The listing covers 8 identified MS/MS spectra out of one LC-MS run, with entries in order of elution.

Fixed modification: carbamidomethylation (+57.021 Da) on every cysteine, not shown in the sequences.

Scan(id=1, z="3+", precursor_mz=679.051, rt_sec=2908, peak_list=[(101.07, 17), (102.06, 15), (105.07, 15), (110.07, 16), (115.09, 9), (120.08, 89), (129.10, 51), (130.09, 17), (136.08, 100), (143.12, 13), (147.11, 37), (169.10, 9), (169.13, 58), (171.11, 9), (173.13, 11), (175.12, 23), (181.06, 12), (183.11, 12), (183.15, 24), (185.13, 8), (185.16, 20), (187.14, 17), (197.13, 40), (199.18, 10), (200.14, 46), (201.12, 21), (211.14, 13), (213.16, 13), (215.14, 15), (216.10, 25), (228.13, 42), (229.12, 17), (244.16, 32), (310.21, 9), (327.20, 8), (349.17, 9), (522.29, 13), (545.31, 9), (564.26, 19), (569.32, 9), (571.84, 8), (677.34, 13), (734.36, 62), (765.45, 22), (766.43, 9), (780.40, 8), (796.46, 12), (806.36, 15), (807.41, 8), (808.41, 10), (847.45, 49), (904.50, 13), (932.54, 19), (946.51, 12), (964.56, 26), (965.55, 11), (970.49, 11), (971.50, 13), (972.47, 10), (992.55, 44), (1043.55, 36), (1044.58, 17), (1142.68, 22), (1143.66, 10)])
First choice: GGIPFRPAPVPVLGLSQSDK (0.99)
Chemical formula: C93H151N25O26
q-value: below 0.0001
Ions assigned: Imm-Q (101.07) | Imm-F (120.08) | y(1)-H2O (129.10) | y(1)-NH3 (130.09) | y(1) (147.11) | a(3) (200.14) | b(3) (228.13) | internal PVL (310.21) | y(3) (349.17) | y(10)(2+) (522.29) | b(11)(2+) (545.31) | y(5) (564.26) | internal PFRPA (569.32) | y(6) (677.34) | y(7) (734.36) | b(8) (796.46) | y(8) (847.45) | y(17)(2+) (904.50) | y(9) (946.51) | a(10) (964.56) | b(10) (992.55) | y(10) (1043.55)

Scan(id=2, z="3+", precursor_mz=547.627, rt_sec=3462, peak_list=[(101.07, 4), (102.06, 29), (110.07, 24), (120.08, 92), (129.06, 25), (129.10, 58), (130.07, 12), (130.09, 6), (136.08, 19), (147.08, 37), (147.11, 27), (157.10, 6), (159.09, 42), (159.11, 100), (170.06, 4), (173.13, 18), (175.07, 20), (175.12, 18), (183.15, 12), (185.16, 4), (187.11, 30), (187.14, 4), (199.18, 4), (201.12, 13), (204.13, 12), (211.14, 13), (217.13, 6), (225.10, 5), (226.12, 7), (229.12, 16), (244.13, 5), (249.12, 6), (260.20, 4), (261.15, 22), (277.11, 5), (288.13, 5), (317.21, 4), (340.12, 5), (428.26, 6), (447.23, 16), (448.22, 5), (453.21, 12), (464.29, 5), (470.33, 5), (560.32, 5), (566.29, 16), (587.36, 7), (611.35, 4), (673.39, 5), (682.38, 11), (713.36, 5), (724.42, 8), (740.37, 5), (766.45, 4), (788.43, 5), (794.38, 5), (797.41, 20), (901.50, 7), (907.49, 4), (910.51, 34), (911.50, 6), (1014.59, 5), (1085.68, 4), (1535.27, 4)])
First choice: SSLDSHLLDLLWNK (0.99)
Chemical formula: C74H117N19O23
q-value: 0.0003
Ions assigned: Imm-H (110.07) | y(1)-H2O (129.10) | y(1)-NH3 (130.09) | a(2) (147.08) | y(1) (147.11) | Imm-W (159.09) | b(2) (175.07) | y(2)-NH3 (244.13) | y(2) (261.15) | internal DSH (340.12) | y(3) (447.23) | internal LDSH (453.21) | y(4) (560.32) | y(5) (673.39) | b(7) (740.37) | y(6) (788.43) | y(7) (901.50) | y(8) (1014.59)

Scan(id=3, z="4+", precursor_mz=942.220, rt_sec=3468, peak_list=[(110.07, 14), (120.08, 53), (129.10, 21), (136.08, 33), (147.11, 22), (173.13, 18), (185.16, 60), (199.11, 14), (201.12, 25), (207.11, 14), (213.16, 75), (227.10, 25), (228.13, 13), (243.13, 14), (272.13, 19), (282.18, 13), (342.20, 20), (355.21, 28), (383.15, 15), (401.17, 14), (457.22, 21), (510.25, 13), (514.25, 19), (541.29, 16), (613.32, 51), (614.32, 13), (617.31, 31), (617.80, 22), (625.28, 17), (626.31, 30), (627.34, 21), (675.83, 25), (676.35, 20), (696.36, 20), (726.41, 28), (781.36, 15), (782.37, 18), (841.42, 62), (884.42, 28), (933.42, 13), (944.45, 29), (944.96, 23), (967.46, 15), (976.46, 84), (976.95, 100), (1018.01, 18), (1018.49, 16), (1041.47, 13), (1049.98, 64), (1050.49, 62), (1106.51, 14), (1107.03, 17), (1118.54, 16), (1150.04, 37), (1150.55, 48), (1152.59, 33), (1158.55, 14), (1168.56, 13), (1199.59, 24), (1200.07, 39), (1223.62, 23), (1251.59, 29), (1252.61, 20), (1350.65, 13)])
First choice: VLEDGVLDPETTVVSIFPSPM[+15.9949]HYAGPTEVQWHAK (0.99)
Chemical formula: C171H257N41O53S
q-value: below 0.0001
Ions assigned: Imm-H (110.07) | Imm-F (120.08) | y(1)-H2O (129.10) | Imm-Y (136.08) | y(1) (147.11) | a(2) (185.16) | internal PT (199.11) | y(2)-NH3 (201.12) | b(2) (213.16) | internal PE (227.10) | internal VQ (228.13) | internal LE (243.13) | internal DGV (272.13) | b(3) (342.20) | y(3) (355.21) | internal EDGV (401.17) | b(4) (457.22) | b(5) (514.25) | y(4) (541.29) | b(6) (613.32) | internal PETTVV (627.34) | b(7) (726.41) | b(8) (841.42) | y(15)(2+) (884.42) | y(17)-H2O(2+) (967.46) | y(17)(2+) (976.46) | y(18)-NH3(2+) (1041.47) | y(18)(2+) (1049.98) | y(20)(2+) (1150.04) | b(11)-H2O (1150.55) | y(10) (1152.59) | b(11) (1168.56) | y(21)(2+) (1199.59) | y(11) (1223.62) | b(12)-H2O (1251.59)

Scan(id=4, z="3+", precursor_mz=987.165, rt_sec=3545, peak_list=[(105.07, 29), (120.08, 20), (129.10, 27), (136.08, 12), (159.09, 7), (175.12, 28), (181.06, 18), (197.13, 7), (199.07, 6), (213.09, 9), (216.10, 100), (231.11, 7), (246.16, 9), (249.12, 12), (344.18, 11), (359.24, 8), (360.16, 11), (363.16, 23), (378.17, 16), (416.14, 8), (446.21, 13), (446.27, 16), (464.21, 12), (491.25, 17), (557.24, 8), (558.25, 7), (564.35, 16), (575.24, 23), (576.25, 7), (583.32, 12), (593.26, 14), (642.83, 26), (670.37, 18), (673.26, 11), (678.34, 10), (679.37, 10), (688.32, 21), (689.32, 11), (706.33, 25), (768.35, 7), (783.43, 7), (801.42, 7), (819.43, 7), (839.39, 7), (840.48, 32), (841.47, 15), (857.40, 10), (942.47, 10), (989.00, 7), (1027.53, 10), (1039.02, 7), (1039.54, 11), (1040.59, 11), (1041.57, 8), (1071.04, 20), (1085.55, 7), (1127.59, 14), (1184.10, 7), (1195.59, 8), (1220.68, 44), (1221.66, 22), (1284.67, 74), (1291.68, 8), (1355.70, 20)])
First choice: SQFTELISGLGDQDLAPM[+15.9949]SLGLSHSLAR (0.99)
Chemical formula: C127H207N35O44S
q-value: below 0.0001
Ions assigned: Imm-F (120.08) | y(1) (175.12) | b(2)-NH3 (199.07) | b(2) (216.10) | y(2) (246.16) | internal TEL (344.18) | y(3) (359.24) | internal FTE-H2O (360.16) | b(3) (363.16) | internal FTE (378.17) | internal GDQD (416.14) | b(4)-H2O (446.21) | y(4) (446.27) | b(4) (464.21) | internal FTEL (491.25) | b(5)-H2O (575.24) | y(5) (583.32) | b(5) (593.26) | y(12)(2+) (642.83) | y(6) (670.37) | a(6) (678.34) | b(6)-H2O (688.32) | b(6)-NH3 (689.32) | b(6) (706.33) | y(7) (783.43) | b(7)-H2O (801.42) | b(7) (819.43) | y(8) (840.48) | y(18)(2+) (942.47) | y(20)(2+) (1027.53) | y(10) (1040.59) | y(21)(2+) (1071.04) | y(22)(2+) (1127.59) | y(23)(2+) (1184.10) | y(12) (1284.67) | y(13) (1355.70)

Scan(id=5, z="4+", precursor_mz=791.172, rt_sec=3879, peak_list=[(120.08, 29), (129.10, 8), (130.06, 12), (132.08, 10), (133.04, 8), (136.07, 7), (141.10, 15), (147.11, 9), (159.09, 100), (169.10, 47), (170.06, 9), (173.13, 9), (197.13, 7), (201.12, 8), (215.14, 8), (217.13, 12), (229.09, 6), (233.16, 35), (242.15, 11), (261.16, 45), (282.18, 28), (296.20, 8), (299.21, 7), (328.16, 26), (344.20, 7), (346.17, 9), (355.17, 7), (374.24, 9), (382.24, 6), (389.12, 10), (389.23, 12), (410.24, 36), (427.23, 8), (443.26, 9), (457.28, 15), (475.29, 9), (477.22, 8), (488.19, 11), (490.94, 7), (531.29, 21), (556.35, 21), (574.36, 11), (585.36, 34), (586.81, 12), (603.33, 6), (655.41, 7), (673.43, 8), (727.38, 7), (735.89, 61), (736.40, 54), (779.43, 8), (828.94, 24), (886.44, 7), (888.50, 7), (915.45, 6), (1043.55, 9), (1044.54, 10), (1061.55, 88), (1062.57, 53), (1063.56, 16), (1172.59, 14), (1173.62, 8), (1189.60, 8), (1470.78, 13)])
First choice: LFLTVVNNCPFTVWPAIQPNAGHPVLEK (0.90)
Chemical formula: C148H225N37O38S
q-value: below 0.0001
Ions assigned: Imm-F (120.08) | y(1)-H2O (129.10) | y(2)-NH3(2+) (130.06) | Imm-C(cam) (133.04) | internal PA-CO (141.10) | y(1) (147.11) | Imm-W (159.09) | internal PA (169.10) | internal TV-CO (173.13) | internal PV (197.13) | internal TV (201.12) | internal LT (215.14) | internal NN (229.09) | a(2) (233.16) | internal IQ (242.15) | b(2) (261.16) | internal PAI (282.18) | internal PFT-H2O (328.16) | internal PFT (346.17) | internal WPA (355.17) | b(3) (374.24) | internal NNC (389.12) | y(3) (389.23) | b(4)-H2O (457.28) | b(4) (475.29) | internal PNAGH (477.22) | y(14)(3+) (490.94) | y(10)(2+) (531.29) | b(5)-H2O (556.35) | b(5) (574.36) | y(5) (585.36) | y(11)-NH3(2+) (586.81) | b(6)-H2O (655.41) | b(6) (673.43) | y(14)-NH3(2+) (727.38) | y(14)(2+) (735.89) | y(7) (779.43) | y(15)(2+) (828.94) | y(10)-H2O (1043.55) | y(10)-NH3 (1044.54) | y(11)-NH3 (1172.59) | y(14) (1470.78)

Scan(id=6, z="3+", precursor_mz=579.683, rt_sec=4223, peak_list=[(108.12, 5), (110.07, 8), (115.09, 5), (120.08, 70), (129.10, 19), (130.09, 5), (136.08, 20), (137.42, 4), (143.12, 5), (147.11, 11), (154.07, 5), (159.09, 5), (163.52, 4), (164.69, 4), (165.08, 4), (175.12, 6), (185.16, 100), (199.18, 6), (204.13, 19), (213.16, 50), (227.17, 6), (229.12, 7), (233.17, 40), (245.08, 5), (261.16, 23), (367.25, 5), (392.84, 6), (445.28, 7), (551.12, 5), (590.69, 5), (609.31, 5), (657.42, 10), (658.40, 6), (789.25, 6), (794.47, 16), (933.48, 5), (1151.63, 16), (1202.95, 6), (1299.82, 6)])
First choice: VILFIDEIHLVLGAGK (0.90)
Chemical formula: C83H137N19O21
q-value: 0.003
Ions assigned: Imm-H (110.07) | Imm-F (120.08) | y(1)-H2O (129.10) | y(1)-NH3 (130.09) | y(1) (147.11) | a(2) (185.16) | internal IL-CO (199.18) | y(2) (204.13) | b(2) (213.16) | internal IL (227.17) | internal ID (229.12) | internal LF-CO (233.17) | internal DE (245.08) | internal LF (261.16) | y(5) (445.28) | y(7) (657.42) | y(11) (1151.63)

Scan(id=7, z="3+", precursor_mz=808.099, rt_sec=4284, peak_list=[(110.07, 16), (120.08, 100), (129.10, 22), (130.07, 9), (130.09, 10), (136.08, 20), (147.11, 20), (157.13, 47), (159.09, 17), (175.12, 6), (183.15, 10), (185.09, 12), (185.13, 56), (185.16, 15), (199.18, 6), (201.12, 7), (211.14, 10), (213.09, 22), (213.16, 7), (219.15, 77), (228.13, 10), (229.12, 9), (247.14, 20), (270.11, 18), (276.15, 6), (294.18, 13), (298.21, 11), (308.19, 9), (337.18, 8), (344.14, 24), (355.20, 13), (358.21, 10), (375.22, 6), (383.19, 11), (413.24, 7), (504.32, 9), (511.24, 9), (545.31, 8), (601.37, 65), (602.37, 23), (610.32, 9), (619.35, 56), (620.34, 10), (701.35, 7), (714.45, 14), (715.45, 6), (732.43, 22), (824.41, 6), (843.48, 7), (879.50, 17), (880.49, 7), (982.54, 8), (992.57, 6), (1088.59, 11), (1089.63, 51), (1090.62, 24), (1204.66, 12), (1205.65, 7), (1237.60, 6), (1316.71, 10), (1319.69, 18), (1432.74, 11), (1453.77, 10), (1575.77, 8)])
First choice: VFPDGLGAVIHTDAWELPPLFK (0.90)
Chemical formula: C117H172N26O30
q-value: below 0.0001
Ions assigned: Imm-H (110.07) | Imm-F (120.08) | y(1)-H2O (129.10) | y(1)-NH3 (130.09) | y(1) (147.11) | Imm-W (159.09) | a(2) (219.15) | internal GLG (228.13) | b(2) (247.14) | internal PDG (270.11) | y(2) (294.18) | internal LPP (308.19) | internal PLF (358.21) | y(4) (504.32) | y(5) (601.37) | y(6) (714.45) | y(7) (843.48) | y(18)(2+) (982.54) | y(20)(2+) (1088.59) | y(11) (1316.71) | y(12) (1453.77)
Another precursor seems to contribute: ALLDDPLFLPFVEK (2+, m/z 808.95): b(2) (185.13) | y(2) (276.15) | b(3) (298.21) | b(4) (413.24) | y(5) (619.35) | y(7) (879.50) | y(9) (1089.63) | y(10) (1204.66) | y(11) (1319.69)

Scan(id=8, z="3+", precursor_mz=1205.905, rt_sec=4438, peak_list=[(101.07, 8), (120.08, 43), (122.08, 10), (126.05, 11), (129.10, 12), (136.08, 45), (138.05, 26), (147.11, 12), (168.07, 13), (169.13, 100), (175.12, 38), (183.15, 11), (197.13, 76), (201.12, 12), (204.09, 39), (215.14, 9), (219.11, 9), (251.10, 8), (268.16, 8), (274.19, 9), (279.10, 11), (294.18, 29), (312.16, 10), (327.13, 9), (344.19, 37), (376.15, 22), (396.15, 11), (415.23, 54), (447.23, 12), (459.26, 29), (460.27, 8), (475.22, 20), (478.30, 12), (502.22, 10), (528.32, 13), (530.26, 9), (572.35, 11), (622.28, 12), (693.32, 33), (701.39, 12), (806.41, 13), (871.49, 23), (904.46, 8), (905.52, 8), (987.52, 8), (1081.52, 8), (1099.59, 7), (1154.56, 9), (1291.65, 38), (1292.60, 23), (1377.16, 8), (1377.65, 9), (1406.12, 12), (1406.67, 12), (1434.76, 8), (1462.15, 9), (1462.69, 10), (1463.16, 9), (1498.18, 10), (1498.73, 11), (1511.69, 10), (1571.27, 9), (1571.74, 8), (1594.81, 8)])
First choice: YDPVFALGFVTVYDQLM[+15.9949]EGYPSDQDRDAIFK (0.90)
Chemical formula: C166H239N37O52S
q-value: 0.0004
Ions assigned: Imm-Q (101.07) | Imm-F (120.08) | y(1)-H2O (129.10) | Imm-Y (136.08) | y(1) (147.11) | a(2) (251.10) | b(2) (279.10) | y(2) (294.18) | internal DPV (312.16) | b(3) (376.15) | internal PVFA (415.23) | a(4) (447.23) | b(4) (475.22) | y(4) (478.30) | internal PVFAL (528.32) | b(5) (622.28) | b(6) (693.32) | b(7) (806.41) | y(11) (1291.65) | y(23)(2+) (1377.16) | y(13) (1511.69) | y(27)(2+) (1571.27)

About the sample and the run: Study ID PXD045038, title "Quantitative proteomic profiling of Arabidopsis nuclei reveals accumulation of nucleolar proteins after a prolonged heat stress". This sample is of Arabidopsis thaliana origin. The study asks how heat stress changes the nuclear proteome of Arabidopsis seedlings. Nuclei were isolated from 15-day-old Col-0 seedlings at 22 °C, after 37 °C for 4 h or 24 h, and after 24 h recovery at 22 °C, with three biological replicates each, and analysed by label-free quantification. Percoll-gradient nuclei isolation from seedlings; nuclear proteins stacked in SDS-PAGE gel, in-gel trypsin digestion; nanoAcquity nanoLC coupled to Q Exactive Plus, data-dependent acquisition, label-free XIC quantification (Proline). Experimental condition: strain: Col-0; material: seedling nuclei; time: 15-day-old seedlings; medium: MS medium with 1% sucrose; extract: nuclear protein extract. Digestion protease: trypsin. Acquisition was done on Q Exactive Plus.